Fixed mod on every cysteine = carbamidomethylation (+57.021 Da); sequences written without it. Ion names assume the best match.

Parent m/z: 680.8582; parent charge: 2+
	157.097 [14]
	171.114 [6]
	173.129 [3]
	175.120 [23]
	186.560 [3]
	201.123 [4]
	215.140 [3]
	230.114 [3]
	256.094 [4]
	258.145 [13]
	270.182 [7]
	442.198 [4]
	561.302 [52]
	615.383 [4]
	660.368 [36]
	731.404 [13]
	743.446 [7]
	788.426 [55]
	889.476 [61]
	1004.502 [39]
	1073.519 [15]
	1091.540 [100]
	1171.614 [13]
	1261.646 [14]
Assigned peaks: b2 (157.097), internal GI (171.114), internal IS-CO (173.129), y1 (175.120), internal IS (201.123), internal TGA (230.114), internal GIS (258.145), b3 (270.182), y5 (561.302), y6 (660.368), y7 (731.404), y8 (788.426), y9 (889.476), y10 (1004.502), y11-H2O (1073.519), y11 (1091.540), y13 (1261.646)
Assignment: VGISDTGAVGTVER
Estimated confidence: secure
Modifications: none
Formula: C56H97N17O22
Theoretical neutral mass: 1359.6994 Da
Precursor error: +1.8 ppm
Backbone bonds with an ion: 10 of 13
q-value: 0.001
Observed mass: 1359.702 Da
Residues whose order the peaks leave open: G10-E13

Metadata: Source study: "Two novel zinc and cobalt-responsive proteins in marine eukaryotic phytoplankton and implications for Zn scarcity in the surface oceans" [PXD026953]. The peptides come from proteins digested with trypsin. Run on Q Exactive.